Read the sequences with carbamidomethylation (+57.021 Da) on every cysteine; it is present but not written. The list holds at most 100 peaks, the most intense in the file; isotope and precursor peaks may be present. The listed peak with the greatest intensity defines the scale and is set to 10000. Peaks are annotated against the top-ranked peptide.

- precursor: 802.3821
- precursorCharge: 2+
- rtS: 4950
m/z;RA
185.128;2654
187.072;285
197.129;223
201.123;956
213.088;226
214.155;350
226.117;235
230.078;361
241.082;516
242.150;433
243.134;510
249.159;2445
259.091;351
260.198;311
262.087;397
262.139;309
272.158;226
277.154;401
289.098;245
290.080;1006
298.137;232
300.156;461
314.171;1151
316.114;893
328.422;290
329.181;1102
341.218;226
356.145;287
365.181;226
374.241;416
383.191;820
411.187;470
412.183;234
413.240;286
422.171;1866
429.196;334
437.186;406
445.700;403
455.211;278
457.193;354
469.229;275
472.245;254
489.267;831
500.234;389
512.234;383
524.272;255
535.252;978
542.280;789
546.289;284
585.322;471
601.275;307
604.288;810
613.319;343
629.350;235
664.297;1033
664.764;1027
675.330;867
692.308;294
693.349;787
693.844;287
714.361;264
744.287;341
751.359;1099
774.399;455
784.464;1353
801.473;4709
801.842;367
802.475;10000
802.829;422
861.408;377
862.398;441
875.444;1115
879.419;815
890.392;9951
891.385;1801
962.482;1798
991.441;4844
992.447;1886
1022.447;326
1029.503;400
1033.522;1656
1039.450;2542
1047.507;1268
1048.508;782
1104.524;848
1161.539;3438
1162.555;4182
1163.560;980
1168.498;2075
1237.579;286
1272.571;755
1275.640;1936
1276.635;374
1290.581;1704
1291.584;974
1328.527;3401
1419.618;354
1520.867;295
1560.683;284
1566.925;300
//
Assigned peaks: {"262.139": "y2", "422.171": "y3", "535.252": "y4", "664.297": "y5", "890.392": "y7", "445.700": "y7++", "991.441": "y8", "1104.524": "y9", "1161.539": "y10", "1290.581": "y11", "1419.618": "y12", "185.128": "b2", "314.171": "b3", "500.234": "b5", "613.319": "b6", "714.361": "b7", "437.186": "y7-NH3++", "1272.571": "y11-H2O", "585.322": "a6", "272.158": "int(GLT)", "300.156": "int(EGL)", "316.114": "int(EEG)", "356.145": "int(PQ[+0.9840]E)", "429.196": "int(LEEG)", "457.193": "int(TPQ[+0.9840]E)", "469.229": "int(PQ[+0.9840]EI)", "744.287": "int(PQ[+0.9840]EICD)", "992.447": "y8 isotope", "1291.584": "y11 isotope"}
Call: ALEEGLTPQ[+0.9840]EICDK (prob. 0.99)
PTMs: deamidation on Q9; Chemical formula: C67H110N16O27S; Precursor mass error: +3.1 ppm; Cleavages seen: 10 of 13; Observed mass: 1602.750 Da

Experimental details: Sample from Homo sapiens. Conditions of this sample: run type: fraction series; material: cell lysate tryptic digest; method: 2D SCX-RP UHPLC-MS/MS, long gradients; fraction: SCX 10 mM salt step. Proteolysis was carried out with trypsin. Fragmentation was done with HCD.